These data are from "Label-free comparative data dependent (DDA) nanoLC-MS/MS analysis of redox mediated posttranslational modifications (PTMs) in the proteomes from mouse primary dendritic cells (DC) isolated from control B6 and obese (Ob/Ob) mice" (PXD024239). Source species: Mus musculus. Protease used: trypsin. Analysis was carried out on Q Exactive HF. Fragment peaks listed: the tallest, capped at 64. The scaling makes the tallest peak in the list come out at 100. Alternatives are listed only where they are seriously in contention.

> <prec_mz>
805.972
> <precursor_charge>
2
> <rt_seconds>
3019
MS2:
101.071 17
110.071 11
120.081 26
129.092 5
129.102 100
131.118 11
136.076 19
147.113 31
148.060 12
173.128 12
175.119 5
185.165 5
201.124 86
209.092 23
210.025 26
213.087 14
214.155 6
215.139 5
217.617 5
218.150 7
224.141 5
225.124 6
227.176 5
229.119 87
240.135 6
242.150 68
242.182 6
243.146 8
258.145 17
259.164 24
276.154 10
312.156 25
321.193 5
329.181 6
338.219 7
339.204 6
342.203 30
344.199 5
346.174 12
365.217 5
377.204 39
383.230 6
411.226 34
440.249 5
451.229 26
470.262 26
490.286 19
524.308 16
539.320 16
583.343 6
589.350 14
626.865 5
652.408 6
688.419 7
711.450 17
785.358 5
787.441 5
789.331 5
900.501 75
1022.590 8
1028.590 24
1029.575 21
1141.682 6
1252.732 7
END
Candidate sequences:
1. DIIQLKPDVVITEK	99%
Modifications: none
Elemental formula: C73H127N17O23
Share of listed intensity explained: 69%
Protein match: T-complex protein 1 subunit gamma (Cct3, P80318)
Location: 281-294
Species: Mus musculus
Observed mass: 1609.929 Da
Identified fragments:
101.071,immonium Q
129.102,y1-18
147.113,y1
201.124,a2
213.087,int PD
214.155,int IQ-28
215.139,int IT
227.176,int II
229.119,b2
242.150,int IQ
258.145,y2-18
276.154,y2
312.156,int PDV
342.203,b3
377.204,y3
411.226,int PDVV
440.249,int KPDV
470.262,b4
490.286,y4
524.308,int PDVVI
583.343,b5
589.350,y5
626.865,y11-17(2+)
688.419,y6
711.450,b6
900.501,y8
1022.590,b9
1028.590,y9
1141.682,y10
1252.732,y11-17